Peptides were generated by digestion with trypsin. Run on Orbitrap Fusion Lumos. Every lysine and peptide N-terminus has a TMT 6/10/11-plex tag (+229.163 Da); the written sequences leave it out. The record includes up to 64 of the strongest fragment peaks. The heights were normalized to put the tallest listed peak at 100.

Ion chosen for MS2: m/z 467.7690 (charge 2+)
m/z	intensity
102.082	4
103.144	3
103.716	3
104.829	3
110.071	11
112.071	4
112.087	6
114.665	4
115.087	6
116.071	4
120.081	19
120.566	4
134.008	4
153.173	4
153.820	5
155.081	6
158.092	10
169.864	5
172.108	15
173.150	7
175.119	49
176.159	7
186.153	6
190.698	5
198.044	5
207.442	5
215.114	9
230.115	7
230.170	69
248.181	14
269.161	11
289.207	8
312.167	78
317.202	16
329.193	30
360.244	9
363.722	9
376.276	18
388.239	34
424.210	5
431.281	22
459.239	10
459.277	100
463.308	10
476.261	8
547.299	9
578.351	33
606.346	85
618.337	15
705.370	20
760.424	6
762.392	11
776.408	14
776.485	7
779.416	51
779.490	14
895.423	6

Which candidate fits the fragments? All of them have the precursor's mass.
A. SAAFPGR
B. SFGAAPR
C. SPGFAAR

A
Matching the b and y ions to the spectrum gives 10 for A, 4 for B and 4 for C.

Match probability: 0.98
Fragment ions: 112.087 imm(R-NH3), 120.081 imm(F), 155.081 PG internal, 158.092 y1-NH3, 175.119 y1, 215.114 y2-NH3, 230.170 cleaved tag, 289.207 a1, 312.167 y3-NH3, 317.202 b1, 329.193 y3, 360.244 a2, 388.239 b2, 431.281 a3, 459.239 y4-NH3, 459.277 b3, 476.261 y4, 547.299 y5, 578.351 a4, 606.346 b4, 618.337 y6, 760.424 b6